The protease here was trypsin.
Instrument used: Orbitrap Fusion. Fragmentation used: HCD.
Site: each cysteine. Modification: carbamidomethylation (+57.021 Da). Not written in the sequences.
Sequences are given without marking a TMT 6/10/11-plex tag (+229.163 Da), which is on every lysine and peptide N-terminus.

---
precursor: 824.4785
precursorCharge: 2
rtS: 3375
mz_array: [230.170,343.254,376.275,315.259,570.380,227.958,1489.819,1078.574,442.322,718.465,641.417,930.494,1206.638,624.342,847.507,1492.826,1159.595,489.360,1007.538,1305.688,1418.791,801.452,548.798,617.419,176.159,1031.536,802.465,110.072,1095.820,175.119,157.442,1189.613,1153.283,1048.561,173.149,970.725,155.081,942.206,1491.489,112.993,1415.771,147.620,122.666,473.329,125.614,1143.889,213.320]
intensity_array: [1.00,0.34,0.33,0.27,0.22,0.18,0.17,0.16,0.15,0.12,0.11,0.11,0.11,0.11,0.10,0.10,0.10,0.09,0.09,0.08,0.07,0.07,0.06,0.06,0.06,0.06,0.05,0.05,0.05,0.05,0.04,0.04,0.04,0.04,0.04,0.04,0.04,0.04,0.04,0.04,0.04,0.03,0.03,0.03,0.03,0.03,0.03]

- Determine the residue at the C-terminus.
  K, lysine.

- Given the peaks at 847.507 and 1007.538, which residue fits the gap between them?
  They sit 160.031 apart, and that matches cysteine (C) with carbamidomethylation (residue mass 160.031).

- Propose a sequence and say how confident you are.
  IVQACETQLK (99%)

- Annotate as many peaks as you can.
  - y1, 376.275
- y2, 489.360
- y3, 617.419
- y4, 718.465
- y5, 847.507
- y6, 1007.538
- y7, 1078.574
- y8, 1206.638
- b1, 343.254
- b2, 442.322
- b3, 570.380
- b4, 641.417
- b5, 801.452
- b6, 930.494
- b7, 1031.536
- b8, 1159.595
- y8-NH3, 1189.613
- a1, 315.259
- cleaved tag, 230.170

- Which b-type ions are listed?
  b1, b2, b3, b4, b5, b6, b7 and b8.

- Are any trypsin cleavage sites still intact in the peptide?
  None present.

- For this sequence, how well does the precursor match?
  Calculated m/z 824.4788 implies an error of -0.4 ppm.